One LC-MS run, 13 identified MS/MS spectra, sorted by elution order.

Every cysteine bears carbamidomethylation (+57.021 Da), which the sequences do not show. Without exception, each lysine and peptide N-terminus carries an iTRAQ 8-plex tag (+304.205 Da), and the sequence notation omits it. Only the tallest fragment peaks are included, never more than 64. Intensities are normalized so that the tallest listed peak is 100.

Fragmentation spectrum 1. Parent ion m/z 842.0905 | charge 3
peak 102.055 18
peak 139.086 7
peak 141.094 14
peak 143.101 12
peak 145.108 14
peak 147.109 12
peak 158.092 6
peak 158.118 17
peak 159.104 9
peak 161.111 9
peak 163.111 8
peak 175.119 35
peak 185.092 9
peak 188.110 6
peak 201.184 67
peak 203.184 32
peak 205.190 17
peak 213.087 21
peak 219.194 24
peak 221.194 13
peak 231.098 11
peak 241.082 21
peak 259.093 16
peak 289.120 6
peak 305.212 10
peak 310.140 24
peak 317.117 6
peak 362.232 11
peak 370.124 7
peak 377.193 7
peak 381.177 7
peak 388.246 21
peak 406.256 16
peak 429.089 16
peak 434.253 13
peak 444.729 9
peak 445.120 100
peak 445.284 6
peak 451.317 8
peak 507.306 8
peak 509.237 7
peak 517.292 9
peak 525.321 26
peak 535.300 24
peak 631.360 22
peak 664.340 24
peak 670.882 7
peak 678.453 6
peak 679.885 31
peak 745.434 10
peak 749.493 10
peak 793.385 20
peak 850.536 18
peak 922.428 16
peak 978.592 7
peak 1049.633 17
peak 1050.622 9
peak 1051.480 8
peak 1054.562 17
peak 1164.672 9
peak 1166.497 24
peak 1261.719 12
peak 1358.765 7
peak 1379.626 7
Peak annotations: 102.06 imm(E) | 158.09 y1-NH3+ | 175.12 y1+ | 305.21 whole tag | 310.14 internal-DPP | 381.18 internal-PPDA | 406.26 b1+ | 507.31 a2+ | 509.24 internal-PPDAQ | 517.29 b2-H2O+ | 525.32 y7++ | 535.30 b2+ | 631.36 y9++ | 664.34 b3+ | 670.88 y10-H2O++ | 678.45 y3+ | 679.89 y10++ | 749.49 y4+ | 793.39 b4+ | 850.54 y5+ | 922.43 b5+ | 978.59 y6+ | 1049.63 y7+ | 1050.62 y7+ 13C | 1051.48 b6+ | 1164.67 y8+ | 1166.50 b7+ | 1261.72 y9+ | 1358.77 y10+
Top hit: TEEEEEDPPDAQTAAKR (99%)
PTMs: only the fixed ones | Molecular formula: C91[13C]14H170N28[15N]2O41 | Precursor error: -2.1 ppm | Matched intensity: 43% | From protein: Regulator of G-protein signaling 10 (Rgs10, P49806) | Position in protein: 158-174 | Observed mass: 2523.250 Da

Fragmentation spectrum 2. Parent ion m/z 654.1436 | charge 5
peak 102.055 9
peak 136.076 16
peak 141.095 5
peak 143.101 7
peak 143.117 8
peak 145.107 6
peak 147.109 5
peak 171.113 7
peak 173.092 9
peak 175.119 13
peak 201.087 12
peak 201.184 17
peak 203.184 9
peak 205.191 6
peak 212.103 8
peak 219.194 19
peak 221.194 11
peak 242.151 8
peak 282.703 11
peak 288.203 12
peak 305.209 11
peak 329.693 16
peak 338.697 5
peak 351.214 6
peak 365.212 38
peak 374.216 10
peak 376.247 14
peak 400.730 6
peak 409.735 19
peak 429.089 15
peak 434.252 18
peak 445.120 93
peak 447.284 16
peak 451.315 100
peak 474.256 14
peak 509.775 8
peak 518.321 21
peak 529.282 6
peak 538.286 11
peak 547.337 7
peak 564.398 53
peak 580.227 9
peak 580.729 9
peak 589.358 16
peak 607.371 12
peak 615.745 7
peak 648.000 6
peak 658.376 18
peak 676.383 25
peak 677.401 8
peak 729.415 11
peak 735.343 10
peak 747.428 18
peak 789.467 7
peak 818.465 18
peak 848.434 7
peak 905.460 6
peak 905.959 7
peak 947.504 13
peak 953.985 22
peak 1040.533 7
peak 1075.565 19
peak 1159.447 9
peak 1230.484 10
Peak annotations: 102.06 imm(E) | 242.15 internal-AGI | 282.70 y2++ | 305.21 whole tag | 376.25 b1+ | 447.28 b2+ | 451.32 y1+ | 518.32 b3+ | 564.40 y2+ | 589.36 b4+ | 658.38 b5-H2O+ | 676.38 b5+ | 729.42 b6-H2O+ | 747.43 b6+ | 818.47 b7+ | 905.46 y14++ | 905.96 y14++ 13C | 947.50 b8+ | 953.99 y15++ | 1075.57 b10+
Top hit: AAAASAAEAGIATPGTEGERDSDDALLK (90%)
PTMs: only the fixed ones | Molecular formula: C123[13C]14H228N38[15N]2O51 | Precursor error: -2.2 ppm | Matched intensity: 43% | From protein: 26S proteasome non-ATPase regulatory subunit 4 (Psmd4, A6K2U1) | Position in protein: 238-265 | Observed mass: 3265.682 Da

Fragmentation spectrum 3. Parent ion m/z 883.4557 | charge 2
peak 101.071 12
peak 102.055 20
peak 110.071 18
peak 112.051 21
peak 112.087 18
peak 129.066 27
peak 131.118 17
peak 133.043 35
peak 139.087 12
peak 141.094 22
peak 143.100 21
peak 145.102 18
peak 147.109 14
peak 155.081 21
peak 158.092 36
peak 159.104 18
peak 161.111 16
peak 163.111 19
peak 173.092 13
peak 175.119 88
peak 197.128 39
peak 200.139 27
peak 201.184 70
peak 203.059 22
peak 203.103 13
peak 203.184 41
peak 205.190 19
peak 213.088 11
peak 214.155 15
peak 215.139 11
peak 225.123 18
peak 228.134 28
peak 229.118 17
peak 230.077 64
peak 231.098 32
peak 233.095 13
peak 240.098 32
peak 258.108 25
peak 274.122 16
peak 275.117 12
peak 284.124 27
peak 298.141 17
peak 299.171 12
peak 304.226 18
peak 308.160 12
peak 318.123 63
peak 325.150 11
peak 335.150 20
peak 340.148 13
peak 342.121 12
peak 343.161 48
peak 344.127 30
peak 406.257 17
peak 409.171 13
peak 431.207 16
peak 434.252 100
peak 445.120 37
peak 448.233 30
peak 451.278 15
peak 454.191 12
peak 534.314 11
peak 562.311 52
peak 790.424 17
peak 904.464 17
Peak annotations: 101.07 imm(Q) | 102.06 imm(E) | 112.09 imm(R-NH3) | 133.04 imm(C(cam)) | 158.09 y1-NH3+ | 175.12 y1+ | 299.17 internal-NLA | 318.12 y2-NH3+ | 335.15 y2+ | 343.16 internal-IDN | 406.26 a1+ | 431.21 y3-NH3+ | 434.25 b1+ | 448.23 y3+ | 534.31 a2+ | 562.31 b2+ | 790.42 b4+ | 904.46 b5+
Top hit: EQIDNLATELCR (99%)
PTMs: only the fixed ones | Molecular formula: C66[13C]7H124N21[15N]O26S | Precursor error: -0.8 ppm | Matched intensity: 38% | From protein: SNARE-associated protein Snapin (Snapin, P60192) | Position in protein: 56-67 | Observed mass: 1764.897 Da

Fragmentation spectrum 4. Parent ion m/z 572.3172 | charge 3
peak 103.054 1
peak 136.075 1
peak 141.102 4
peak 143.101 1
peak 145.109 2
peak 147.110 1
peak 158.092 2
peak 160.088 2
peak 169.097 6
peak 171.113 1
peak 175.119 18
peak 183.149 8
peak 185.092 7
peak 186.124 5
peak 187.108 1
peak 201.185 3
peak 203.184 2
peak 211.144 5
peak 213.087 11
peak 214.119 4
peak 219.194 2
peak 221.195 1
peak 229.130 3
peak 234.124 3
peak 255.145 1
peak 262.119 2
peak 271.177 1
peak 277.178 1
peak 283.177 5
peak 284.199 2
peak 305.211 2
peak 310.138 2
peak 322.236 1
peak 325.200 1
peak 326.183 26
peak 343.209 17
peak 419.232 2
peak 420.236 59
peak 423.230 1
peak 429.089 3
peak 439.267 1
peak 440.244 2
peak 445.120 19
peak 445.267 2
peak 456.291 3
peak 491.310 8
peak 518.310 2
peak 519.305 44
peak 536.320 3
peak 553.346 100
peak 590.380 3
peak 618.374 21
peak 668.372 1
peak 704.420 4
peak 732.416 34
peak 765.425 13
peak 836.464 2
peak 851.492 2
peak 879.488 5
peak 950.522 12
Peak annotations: 141.10 internal-AP-CO | 158.09 y1-NH3+ | 169.10 internal-AP | 175.12 y1+ | 183.15 internal-PL-CO | 185.09 internal-PD-CO | 186.12 internal-VN-CO | 211.14 internal-PL | 213.09 internal-PD | 214.12 internal-VN | 229.13 y2-NH3+ | 234.12 internal-NF-CO | 262.12 internal-NF | 277.18 y5++ | 305.21 whole tag | 310.14 internal-PDP | 325.20 y3-H2O+ | 326.18 y3-NH3+ | 343.21 y3+ | 420.24 b1+ | 423.23 internal-PDPL | 439.27 y4-NH3+ | 456.29 y4+ | 491.31 a2+ | 519.31 b2+ | 536.32 y5-NH3+ | 553.35 y5+ | 590.38 a3+ | 618.37 b3+ | 668.37 y6+ | 704.42 a4+ | 732.42 b4+ | 765.43 y7+ | 836.46 y8+ | 851.49 a5+ | 879.49 b5+ | 950.52 b6+
Top hit: DVVNFAPDPLPAR (99%)
PTMs: only the fixed ones | Molecular formula: C71[13C]7H123N20[15N]O22 | Precursor error: -3.4 ppm | Matched intensity: 89% | From protein: Cytosolic endo-beta-N-acetylglucosaminidase (Engase, A6HL61) | Position in protein: 51-63 | Observed mass: 1713.930 Da

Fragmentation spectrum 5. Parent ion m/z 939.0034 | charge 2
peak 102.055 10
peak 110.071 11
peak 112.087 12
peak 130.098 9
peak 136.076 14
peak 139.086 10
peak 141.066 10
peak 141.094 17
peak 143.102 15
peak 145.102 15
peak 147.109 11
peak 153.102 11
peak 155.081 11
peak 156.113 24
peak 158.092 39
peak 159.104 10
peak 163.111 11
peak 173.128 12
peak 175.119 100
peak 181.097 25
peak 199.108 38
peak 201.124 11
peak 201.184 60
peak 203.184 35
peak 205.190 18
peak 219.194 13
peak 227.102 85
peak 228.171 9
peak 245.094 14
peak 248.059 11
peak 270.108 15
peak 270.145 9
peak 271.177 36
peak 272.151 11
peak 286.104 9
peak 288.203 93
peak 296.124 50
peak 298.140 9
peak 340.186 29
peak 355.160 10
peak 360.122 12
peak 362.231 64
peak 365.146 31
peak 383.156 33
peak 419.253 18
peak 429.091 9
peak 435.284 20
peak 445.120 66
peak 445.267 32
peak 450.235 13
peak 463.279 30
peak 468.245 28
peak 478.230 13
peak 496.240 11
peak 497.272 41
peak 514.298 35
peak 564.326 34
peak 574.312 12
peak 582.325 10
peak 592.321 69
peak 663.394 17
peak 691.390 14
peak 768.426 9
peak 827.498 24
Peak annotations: 102.06 imm(E) | 112.09 imm(R-NH3) | 158.09 y1-NH3+ | 173.13 internal-SL-CO | 175.12 y1+ | 199.11 internal-PE-CO | 201.12 internal-SL | 227.10 internal-PE | 245.09 internal-PM[Oxidation] | 271.18 y2-NH3+ | 288.20 y2+ | 340.19 internal-IPE | 360.12 internal-PM[Oxidation]D | 362.23 b1+ | 435.28 a2+ | 445.27 b2-H2O+ | 463.28 b2+ | 497.27 y4-NH3+ | 514.30 y4+ | 564.33 a3+ | 574.31 b3-H2O+ | 592.32 b3+ | 663.39 a4+ | 691.39 b4+ | 827.50 y7+
Top hit: GTEVPM[Oxidation]DSLIPELR (99%)
PTMs: oxidation on M6 | Molecular formula: C74[13C]7H137N20[15N]O27S | Precursor error: +0.2 ppm | Matched intensity: 56% | From protein: ST18 C2H2C-type zinc finger transcription factor (St18, D3ZTP6) | Position in protein: 16-29 | Observed mass: 1875.992 Da

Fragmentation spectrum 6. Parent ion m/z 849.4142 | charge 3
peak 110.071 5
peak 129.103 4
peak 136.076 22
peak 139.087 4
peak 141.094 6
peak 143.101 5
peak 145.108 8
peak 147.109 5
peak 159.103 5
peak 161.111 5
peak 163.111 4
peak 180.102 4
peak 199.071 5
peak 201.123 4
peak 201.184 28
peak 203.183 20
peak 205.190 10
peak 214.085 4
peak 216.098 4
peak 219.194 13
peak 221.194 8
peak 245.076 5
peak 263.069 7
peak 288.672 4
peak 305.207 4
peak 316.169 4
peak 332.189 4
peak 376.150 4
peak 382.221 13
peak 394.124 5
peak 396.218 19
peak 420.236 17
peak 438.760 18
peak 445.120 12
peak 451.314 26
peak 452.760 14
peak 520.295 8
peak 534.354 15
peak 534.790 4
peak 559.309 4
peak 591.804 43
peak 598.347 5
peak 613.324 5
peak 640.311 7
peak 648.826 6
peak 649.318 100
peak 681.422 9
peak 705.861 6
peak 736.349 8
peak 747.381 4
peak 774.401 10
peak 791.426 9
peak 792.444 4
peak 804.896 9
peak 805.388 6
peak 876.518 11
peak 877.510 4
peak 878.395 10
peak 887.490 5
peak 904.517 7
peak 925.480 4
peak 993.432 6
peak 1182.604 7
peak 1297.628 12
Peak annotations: 136.08 imm(Y) | 216.10 internal-SQ | 245.08 internal-DE | 263.07 internal-M[Oxidation]D | 288.67 b2++ | 305.21 whole tag | 332.19 b3++ | 376.15 internal-DLM[Oxidation] | 394.12 internal-YDD | 396.22 b4++ | 420.24 b1+ | 451.31 y1+ | 452.76 b5++ | 534.35 y2-CH4SO+ | 559.31 b2-NH3+ | 591.80 b7++ | 598.35 y2+ | 640.31 b8-H2O++ | 649.32 b8++ | 681.42 y3-CH4SO+ | 705.86 b9++ | 774.40 b4-NH3+ | 791.43 b4+ | 876.52 a5+ | 877.51 a5+ 13C | 878.40 y11++ | 887.49 b5-NH3+ | 904.52 b5+ | 925.48 y5-CH4SO+ | 1182.60 b7+ | 1297.63 b8+
Top hit: DRSQLYDDLM[Oxidation]DEFM[Oxidation]K (99%)
PTMs: oxidation on M10 and oxidation on M14 | Molecular formula: C95[13C]14H172N26[15N]2O37S2 | Precursor error: -3.2 ppm | Matched intensity: 61% | From protein: Malic enzyme (Me2, A0A0G2K502) | Position in protein: 240-254 | Observed mass: 2545.221 Da

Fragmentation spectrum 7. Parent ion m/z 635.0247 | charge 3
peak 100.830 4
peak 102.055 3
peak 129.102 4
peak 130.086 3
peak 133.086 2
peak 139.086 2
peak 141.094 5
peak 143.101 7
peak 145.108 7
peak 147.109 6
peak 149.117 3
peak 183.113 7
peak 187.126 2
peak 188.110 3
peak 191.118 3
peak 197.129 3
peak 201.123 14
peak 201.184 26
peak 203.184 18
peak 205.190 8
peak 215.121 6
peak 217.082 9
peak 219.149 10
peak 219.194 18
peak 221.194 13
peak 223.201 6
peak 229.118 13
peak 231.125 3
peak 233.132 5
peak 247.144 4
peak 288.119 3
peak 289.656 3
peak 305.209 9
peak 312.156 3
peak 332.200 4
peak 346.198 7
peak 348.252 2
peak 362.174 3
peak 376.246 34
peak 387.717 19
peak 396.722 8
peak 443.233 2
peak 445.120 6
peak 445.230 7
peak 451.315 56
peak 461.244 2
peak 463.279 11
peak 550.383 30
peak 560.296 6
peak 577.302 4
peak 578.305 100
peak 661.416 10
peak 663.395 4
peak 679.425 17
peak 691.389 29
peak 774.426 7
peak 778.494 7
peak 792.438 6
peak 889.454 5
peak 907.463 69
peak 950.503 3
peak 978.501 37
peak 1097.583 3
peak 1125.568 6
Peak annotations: 102.06 imm(E) | 201.12 internal-DL-CO | 217.08 internal-TD | 219.15 internal-FV-CO | 229.12 internal-DL | 247.14 internal-FV | 288.12 internal-TDA | 305.21 whole tag | 348.25 a1+ | 376.25 b1+ | 451.32 y1+ | 463.28 b2+ | 550.38 y2+ | 560.30 b3-H2O+ | 578.31 b3+ | 661.42 y3-H2O+ | 663.40 a4+ | 679.43 y3+ | 691.39 b4+ | 774.43 b5-H2O+ | 778.49 y4+ | 792.44 b5+ | 889.45 b6-H2O+ | 907.46 b6+ | 950.50 a7+ | 978.50 b7+ | 1097.58 a8+ | 1125.57 b8+
Top hit: ASDLTDAFVEVK (99%)
PTMs: only the fixed ones | Molecular formula: C71[13C]14H139N19[15N]2O27 | Precursor error: -1.9 ppm | Matched intensity: 68% | From protein: C2 calcium-dependent domain containing 5 (C2cd5, A0ABK0LND7) | Position in protein: 21-32 | Observed mass: 1902.052 Da

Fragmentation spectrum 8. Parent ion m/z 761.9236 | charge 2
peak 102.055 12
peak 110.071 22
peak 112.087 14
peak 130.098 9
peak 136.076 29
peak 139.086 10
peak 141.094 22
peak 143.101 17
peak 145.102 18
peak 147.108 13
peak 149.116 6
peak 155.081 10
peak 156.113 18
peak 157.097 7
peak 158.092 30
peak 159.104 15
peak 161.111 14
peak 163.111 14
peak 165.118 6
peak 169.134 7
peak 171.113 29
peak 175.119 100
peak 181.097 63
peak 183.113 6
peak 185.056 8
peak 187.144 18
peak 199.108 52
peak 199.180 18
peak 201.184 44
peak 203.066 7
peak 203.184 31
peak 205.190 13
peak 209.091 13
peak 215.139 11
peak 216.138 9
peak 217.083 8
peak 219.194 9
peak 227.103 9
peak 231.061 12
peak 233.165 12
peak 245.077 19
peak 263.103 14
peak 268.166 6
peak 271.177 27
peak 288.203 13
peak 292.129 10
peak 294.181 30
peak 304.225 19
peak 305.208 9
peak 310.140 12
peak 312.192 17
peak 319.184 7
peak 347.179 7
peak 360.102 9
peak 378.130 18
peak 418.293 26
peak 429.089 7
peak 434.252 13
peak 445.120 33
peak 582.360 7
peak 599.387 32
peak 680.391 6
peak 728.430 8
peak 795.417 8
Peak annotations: 102.06 imm(E) | 112.09 imm(R-NH3) | 158.09 y1-NH3+ | 175.12 y1+ | 271.18 y2-NH3+ | 288.20 y2+ | 294.18 internal-PTI-H2O | 305.21 whole tag | 312.19 internal-PTI | 360.10 internal-DDE | 378.13 internal-FDD | 418.29 b1+ | 582.36 y5-NH3+ | 599.39 y5+ | 680.39 b3+ | 728.43 y6+ | 795.42 b4+
Top hit: LFDDEPTIIR (99%)
PTMs: only the fixed ones | Molecular formula: C62[13C]7H111N16[15N]O21 | Precursor error: -1.3 ppm | Matched intensity: 33% | From protein: UMP-CMP kinase 2, mitochondrial (Cmpk2, D3ZC63) | Position in protein: 294-303 | Observed mass: 1521.833 Da

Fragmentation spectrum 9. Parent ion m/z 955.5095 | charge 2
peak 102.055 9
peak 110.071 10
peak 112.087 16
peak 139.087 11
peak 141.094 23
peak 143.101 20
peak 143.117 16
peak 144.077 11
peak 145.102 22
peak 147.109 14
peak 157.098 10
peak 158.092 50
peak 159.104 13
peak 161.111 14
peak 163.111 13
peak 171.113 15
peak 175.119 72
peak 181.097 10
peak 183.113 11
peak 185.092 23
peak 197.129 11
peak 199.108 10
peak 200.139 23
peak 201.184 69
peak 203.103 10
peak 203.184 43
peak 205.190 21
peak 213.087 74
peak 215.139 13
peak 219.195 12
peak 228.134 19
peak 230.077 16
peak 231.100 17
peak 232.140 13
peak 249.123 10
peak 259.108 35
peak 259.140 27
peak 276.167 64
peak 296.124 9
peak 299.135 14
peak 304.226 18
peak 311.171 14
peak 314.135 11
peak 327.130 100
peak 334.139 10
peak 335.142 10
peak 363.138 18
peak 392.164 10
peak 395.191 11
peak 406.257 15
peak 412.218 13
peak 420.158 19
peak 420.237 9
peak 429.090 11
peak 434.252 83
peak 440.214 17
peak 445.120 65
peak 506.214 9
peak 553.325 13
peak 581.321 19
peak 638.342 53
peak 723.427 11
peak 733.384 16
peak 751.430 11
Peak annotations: 102.06 imm(E) | 112.09 imm(R-NH3) | 158.09 y1-NH3+ | 175.12 y1+ | 259.14 y2-NH3+ | 276.17 y2+ | 296.12 internal-TPD-H2O | 314.14 internal-TPD | 327.13 internal-PDN | 406.26 a1+ | 434.25 b1+ | 440.21 internal-PDNL | 553.33 a2+ | 581.32 b2+ | 638.34 b3+ | 723.43 a4+ | 733.38 y6+ | 751.43 b4+
Top hit: EFGILTPDNLTETR (99%)
PTMs: only the fixed ones | Molecular formula: C77[13C]7H136N21[15N]O28 | Precursor error: -2.9 ppm | Matched intensity: 41% | Observed mass: 1909.004 Da

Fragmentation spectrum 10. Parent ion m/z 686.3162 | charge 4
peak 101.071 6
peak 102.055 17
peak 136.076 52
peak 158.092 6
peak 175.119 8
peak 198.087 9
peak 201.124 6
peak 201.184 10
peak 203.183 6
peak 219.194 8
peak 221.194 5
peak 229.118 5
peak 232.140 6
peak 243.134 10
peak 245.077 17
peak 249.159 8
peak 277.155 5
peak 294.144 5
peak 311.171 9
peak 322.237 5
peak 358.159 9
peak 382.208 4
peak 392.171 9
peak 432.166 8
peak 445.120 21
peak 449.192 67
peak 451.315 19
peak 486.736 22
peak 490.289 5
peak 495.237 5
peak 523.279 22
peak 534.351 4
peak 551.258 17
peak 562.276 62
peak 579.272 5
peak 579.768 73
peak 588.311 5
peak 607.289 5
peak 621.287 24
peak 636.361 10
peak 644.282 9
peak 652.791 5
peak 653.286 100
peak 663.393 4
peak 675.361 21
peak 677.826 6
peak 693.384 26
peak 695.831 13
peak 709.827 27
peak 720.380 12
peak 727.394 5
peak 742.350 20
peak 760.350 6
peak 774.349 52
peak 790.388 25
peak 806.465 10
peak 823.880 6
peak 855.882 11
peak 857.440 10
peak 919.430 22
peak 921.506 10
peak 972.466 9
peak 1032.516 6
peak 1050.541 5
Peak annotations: 101.07 imm(Q) | 102.06 imm(E) | 136.08 imm(Y) | 158.09 y1-NH3+ | 175.12 y1+ | 201.12 internal-DI-CO | 229.12 internal-DI | 232.14 y2+ | 243.13 internal-LE | 245.08 internal-DE | 249.16 internal-YL-CO | 277.16 internal-YL | 358.16 internal-LED | 392.17 y3+ | 432.17 y4-NH3+ | 449.19 y4+ | 486.74 b6++ | 490.29 b2+ | 551.26 b7++ | 562.28 y5+ | 579.77 b8++ | 644.28 b9-H2O++ | 653.29 b9++ | 675.36 y6+ | 709.83 b10++ | 720.38 b4+ | 774.35 b11++ | 790.39 y7+ | 855.88 b12++ | 857.44 b5+ | 919.43 y8+ | 972.47 b6+ | 1032.52 y9+
Top hit: GQTEHDEGM[Oxidation]LEYLEDIIGCGR (90%)
PTMs: oxidation on M9 | Molecular formula: C107[13C]7H180N31[15N]O42S2 | Precursor error: -8.1 ppm | Matched intensity: 71% | Observed mass: 2741.236 Da

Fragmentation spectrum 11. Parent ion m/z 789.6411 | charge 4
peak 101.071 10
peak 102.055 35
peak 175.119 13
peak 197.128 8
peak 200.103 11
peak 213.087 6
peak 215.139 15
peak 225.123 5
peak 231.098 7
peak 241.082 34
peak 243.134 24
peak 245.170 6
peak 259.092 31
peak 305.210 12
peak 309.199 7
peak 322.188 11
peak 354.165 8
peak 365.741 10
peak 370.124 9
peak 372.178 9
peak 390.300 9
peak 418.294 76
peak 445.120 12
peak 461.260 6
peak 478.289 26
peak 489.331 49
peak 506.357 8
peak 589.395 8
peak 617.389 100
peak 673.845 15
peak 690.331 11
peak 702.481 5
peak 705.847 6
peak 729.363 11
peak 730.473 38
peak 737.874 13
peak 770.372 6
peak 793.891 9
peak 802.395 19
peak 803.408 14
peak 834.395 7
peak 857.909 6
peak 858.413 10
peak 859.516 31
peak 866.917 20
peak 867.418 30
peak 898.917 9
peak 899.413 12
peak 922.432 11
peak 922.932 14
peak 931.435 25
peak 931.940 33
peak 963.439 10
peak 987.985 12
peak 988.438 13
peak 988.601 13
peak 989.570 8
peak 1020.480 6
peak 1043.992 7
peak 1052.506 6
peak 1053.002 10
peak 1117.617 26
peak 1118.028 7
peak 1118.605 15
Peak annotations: 101.07 imm(Q) | 102.06 imm(E) | 175.12 y1+ | 200.10 internal-AQ | 215.14 internal-LE-CO | 225.12 internal-LE-H2O | 231.10 internal-EE-CO | 241.08 internal-EE-H2O | 243.13 internal-LE | 259.09 internal-EE | 305.21 whole tag | 322.19 y2+ | 354.17 internal-LEE-H2O | 372.18 internal-LEE | 390.30 a1+ | 418.29 b1+ | 461.26 y3-NH3+ | 478.29 y3+ | 489.33 b2+ | 589.40 a3+ | 617.39 b3+ | 673.85 y11-CH4SO++ | 690.33 y5-NH3+ | 702.48 a4+ | 705.85 y11++ | 730.47 b4+ | 802.40 y13-CH4SO++ | 803.41 y6-NH3+ | 834.40 y13++ | 859.52 b5+ | 866.92 y14-CH4SO++ | 867.42 y14-CH4SO++ 13C | 898.92 y14++ | 899.41 y14++ 13C | 931.44 y15-CH4SO++ | 931.94 y15-CH4SO++ 13C | 963.44 y15++ | 1117.62 b7+ | 1118.61 b7+ 13C
Top hit: IAQLEEELEEEQSNM[Oxidation]ELLNDRFR (99%)
PTMs: oxidation on M15 | Molecular formula: C126[13C]7H215N36[15N]O49S | Precursor error: -1.3 ppm | Matched intensity: 78% | From protein: Myosin-10 (Myh10, Q9JLT0) | Position in protein: 1738-1760 | Observed mass: 3154.535 Da

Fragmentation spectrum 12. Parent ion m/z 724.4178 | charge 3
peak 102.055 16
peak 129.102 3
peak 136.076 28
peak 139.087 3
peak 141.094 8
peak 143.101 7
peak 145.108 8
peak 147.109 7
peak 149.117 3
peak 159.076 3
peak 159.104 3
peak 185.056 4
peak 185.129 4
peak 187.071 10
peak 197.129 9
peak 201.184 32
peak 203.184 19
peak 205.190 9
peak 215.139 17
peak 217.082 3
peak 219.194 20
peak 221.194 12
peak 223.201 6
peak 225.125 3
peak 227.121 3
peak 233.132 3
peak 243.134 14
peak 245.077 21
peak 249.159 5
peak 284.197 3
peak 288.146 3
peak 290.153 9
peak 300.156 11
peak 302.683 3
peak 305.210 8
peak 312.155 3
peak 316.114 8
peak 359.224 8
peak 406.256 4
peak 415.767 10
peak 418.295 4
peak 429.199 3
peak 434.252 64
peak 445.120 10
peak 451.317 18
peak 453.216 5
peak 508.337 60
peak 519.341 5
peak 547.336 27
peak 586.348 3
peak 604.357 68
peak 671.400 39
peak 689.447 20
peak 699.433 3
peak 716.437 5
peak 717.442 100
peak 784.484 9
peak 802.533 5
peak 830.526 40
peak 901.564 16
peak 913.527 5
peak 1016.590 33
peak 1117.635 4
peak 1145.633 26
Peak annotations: 102.06 imm(E) | 136.08 imm(Y) | 159.08 internal-AD-CO | 185.13 internal-LA | 187.07 internal-AD | 215.14 internal-EI-CO | 217.08 internal-DE-CO | 225.13 internal-EI-H2O | 243.13 internal-EI | 245.08 internal-DE | 284.20 internal-IGL | 300.16 internal-LAD | 305.21 whole tag | 316.11 internal-ADE | 406.26 a1+ | 429.20 internal-LADE | 434.25 b1+ | 451.32 y1+ | 508.34 y2+ | 519.34 a2+ | 547.34 b2+ | 586.35 b3-H2O+ | 604.36 b3+ | 671.40 y3+ | 689.45 a4+ | 699.43 b4-H2O+ | 717.44 b4+ | 784.48 y4+ | 802.53 a5+ | 830.53 b5+ | 901.56 b6+ | 913.53 y5+ | 1016.59 b7+ | 1117.64 a8+ | 1145.63 b8+
Top hit: EIGLLADEIEIYGK (99%)
PTMs: only the fixed ones | Molecular formula: C85[13C]14H163N21[15N]2O30 | Precursor error: -1.4 ppm | Matched intensity: 76% | From protein: Monofunctional C1-tetrahydrofolate synthase, mitochondrial (Mthfd1l, B2GUZ3) | Position in protein: 379-392 | Observed mass: 2170.232 Da

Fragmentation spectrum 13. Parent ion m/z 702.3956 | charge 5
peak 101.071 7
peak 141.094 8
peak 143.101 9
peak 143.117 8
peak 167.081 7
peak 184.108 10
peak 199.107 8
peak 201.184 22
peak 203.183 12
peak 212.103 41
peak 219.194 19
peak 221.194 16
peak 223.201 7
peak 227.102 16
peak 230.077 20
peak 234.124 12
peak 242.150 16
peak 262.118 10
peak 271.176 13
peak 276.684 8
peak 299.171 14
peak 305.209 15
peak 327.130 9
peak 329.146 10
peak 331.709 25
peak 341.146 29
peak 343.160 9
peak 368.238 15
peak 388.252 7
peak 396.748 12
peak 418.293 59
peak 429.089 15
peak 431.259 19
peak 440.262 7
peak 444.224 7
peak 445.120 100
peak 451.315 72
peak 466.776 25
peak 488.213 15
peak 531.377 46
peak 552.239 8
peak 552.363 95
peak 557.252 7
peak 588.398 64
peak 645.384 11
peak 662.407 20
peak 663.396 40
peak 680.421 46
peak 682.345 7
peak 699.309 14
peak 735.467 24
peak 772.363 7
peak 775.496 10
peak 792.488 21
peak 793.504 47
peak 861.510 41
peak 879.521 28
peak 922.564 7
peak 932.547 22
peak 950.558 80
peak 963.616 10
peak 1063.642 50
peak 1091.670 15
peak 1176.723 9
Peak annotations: 101.07 imm(Q) | 184.11 internal-PN-CO | 199.11 internal-PE-CO | 212.10 internal-PN | 227.10 internal-PE | 230.08 internal-DN | 234.12 internal-NF-CO | 242.15 internal-IQ | 262.12 internal-NF | 276.68 y2++ | 299.17 internal-GAGI | 305.21 whole tag | 327.13 internal-DPN | 329.15 internal-DNV | 331.71 y3-H2O++ | 341.15 internal-NPE | 343.16 internal-LDN | 388.25 y4-H2O++ | 418.29 b1+ | 451.32 y1+ | 488.21 internal-PENF | 531.38 b2+ | 552.24 internal-PNPEN | 552.36 y2+ | 588.40 b3+ | 662.41 y3-H2O+ | 663.40 y3-NH3+ | 680.42 y3+ | 699.31 internal-PNPENF | 735.47 b4+ | 775.50 y4-H2O+ | 792.49 b5+ | 793.50 y4+ | 861.51 b6-H2O+ | 879.52 b6+ | 922.56 a7+ | 932.55 b7-H2O+ | 950.56 b7+ | 963.62 y6+ | 1063.64 b8+ | 1091.67 y8+ | 1176.72 b9+
Top hit: LLGFGSALLDNVDPNPENFVGAGIIQTK (90%)
PTMs: only the fixed ones | Molecular formula: C145[13C]14H255N39[15N]2O47 | Precursor error: +5.2 ppm | Matched intensity: 76% | From protein: AP-2 complex subunit alpha (Ap2a1, A0A8I6A4J2) | Position in protein: 948-975 | Observed mass: 3506.942 Da

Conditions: Sample species: Rattus rattus. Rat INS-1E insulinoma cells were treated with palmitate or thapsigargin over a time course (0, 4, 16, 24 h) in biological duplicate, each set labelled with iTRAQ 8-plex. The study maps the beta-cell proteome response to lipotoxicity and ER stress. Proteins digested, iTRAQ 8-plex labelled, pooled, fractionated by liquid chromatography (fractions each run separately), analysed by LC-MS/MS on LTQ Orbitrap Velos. The sample: material: INS-1E insulinoma cells; strain: INS-1E. Proteins were cut into peptides with trypsin. Mass spectrometer: LTQ Orbitrap Velos. Fragmentation method: HCD.